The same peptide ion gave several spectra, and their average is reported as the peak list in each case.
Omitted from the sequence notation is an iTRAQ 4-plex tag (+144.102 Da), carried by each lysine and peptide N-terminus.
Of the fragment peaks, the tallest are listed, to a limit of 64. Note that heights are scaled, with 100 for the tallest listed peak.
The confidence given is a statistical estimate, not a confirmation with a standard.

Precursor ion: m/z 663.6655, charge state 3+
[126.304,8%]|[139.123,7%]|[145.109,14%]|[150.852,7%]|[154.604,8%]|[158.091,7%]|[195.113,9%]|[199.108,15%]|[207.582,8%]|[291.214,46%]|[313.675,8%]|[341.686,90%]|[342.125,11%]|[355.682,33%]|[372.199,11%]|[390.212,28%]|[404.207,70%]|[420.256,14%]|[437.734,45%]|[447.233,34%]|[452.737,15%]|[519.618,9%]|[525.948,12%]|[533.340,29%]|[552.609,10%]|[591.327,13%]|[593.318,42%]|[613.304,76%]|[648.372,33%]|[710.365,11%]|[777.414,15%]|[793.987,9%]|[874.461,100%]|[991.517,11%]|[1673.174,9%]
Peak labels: y1 (291.214) | y2 (420.256) | y3 (533.340) | y4 (648.372) | y5 (777.414) | y6 (874.461) | y6^2 (437.734) | y9^2 (591.327) | b3 (447.233) | b5-H3PO4 (613.304) | internal-PP (195.113) | internal-PED (342.125) | intact tag (145.109)
Match: SQSPS(ph)PPPLPEDLEK
Match probability: 95%
Alternative assignments: none in contention
Molecular formula: C79[13C]6H138N19[15N]2O31P
Monoisotopic mass: 1987.9747 Da
Cleavages seen: 8 of 14
Protein: Apoptotic chromatin condensation inducer in the nucleus (Acin1, Q9JIX8)
Protein positions: 387-401

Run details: Sample species: Mus musculus. Fragmentation method: HCD.